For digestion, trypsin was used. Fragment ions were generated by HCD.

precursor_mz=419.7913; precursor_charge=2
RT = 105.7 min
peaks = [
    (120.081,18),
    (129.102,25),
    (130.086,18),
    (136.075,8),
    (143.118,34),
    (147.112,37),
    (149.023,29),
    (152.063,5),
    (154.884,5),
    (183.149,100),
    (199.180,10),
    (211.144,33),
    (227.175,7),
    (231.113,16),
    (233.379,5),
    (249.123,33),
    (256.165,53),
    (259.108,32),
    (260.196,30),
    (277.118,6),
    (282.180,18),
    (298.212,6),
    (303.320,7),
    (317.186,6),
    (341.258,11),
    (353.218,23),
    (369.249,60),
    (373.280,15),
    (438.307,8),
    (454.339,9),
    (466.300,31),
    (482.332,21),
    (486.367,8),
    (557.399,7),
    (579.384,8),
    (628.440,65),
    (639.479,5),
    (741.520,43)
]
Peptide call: PIAAILIK, 0.50 or PLAAILIK, 0.50
Peak assignments for the leading candidate:
ion	m/z
a2	183.149
y6	628.440
int IAAI	369.249
int IAA	256.165
y7	741.520
y1	147.112
b2	211.144
b5	466.300
y2	260.196
y1-18	129.102
b4	353.218
y1-17	130.086
b3	282.180
y3	373.280
int IL-28	199.180
a5	438.307
y4	486.367
b6	579.384
y5	557.399
int IL	227.175
int AIL	298.212